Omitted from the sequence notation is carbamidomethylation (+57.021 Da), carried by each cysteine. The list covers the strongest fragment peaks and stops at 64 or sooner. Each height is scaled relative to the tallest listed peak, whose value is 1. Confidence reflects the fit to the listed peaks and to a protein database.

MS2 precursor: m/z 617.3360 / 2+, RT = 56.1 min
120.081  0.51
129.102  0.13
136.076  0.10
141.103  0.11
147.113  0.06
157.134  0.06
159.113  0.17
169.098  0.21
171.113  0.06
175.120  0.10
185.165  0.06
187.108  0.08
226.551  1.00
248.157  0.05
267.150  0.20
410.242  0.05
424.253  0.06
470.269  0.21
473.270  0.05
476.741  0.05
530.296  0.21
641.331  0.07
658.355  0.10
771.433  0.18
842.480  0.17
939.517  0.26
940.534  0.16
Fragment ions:
mz,ion
120.081,imm F
129.102,y1-H2O
141.103,int PA-CO
147.113,y1
169.098,int PA
248.157,y2
267.150,a2
410.242,int PALQ
470.269,y9++
473.270,y4
530.296,y5
641.331,y6-NH3
658.355,y6
771.433,y7
842.480,y8
939.517,y9
Candidate: FFPALQGPQTK
How sure: 99%
Not ruled out: none close
Modified residues: none
Elemental formula: C59H88N14O15
Precursor error: +1.7 ppm
Matched intensity: 57%
Backbone bonds with an ion: 8 of 10
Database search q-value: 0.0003

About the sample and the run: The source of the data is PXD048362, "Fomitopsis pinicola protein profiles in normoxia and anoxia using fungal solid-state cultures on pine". Species sampled: Fomitopsis pinicola. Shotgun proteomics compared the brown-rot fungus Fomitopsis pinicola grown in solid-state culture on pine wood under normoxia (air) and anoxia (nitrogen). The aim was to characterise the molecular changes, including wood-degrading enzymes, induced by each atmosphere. Protease: trypsin. Acquired on Orbitrap Exploris 480.